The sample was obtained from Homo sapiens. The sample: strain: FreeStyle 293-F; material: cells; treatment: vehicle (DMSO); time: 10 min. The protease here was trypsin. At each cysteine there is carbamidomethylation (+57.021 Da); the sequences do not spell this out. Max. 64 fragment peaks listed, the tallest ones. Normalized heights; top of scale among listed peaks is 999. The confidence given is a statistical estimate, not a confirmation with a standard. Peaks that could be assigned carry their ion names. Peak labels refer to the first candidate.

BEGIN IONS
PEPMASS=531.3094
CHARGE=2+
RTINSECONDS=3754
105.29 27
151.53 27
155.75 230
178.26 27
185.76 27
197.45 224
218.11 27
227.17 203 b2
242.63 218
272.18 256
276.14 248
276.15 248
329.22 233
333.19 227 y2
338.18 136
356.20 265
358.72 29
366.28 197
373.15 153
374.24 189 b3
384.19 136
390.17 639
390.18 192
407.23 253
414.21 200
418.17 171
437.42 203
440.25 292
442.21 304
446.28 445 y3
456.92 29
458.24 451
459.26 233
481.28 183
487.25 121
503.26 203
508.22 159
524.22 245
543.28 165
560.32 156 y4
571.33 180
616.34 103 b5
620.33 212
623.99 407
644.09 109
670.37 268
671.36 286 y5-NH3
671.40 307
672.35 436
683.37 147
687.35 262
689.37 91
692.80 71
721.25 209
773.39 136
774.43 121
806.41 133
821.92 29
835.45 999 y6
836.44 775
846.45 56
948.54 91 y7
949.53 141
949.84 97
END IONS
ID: LLFQNLWK
Chance of being right: 0.99
Other candidates: none
Chemical formula: C53H80N12O11
Backbone bonds with an ion: 6 of 7
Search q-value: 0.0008
Source protein: Eukaryotic translation initiation factor 4E type 2 (EIF4E2, O60573)
Position in protein: 232-239
Species: Homo sapiens
Neutral mass: 1060.604 Da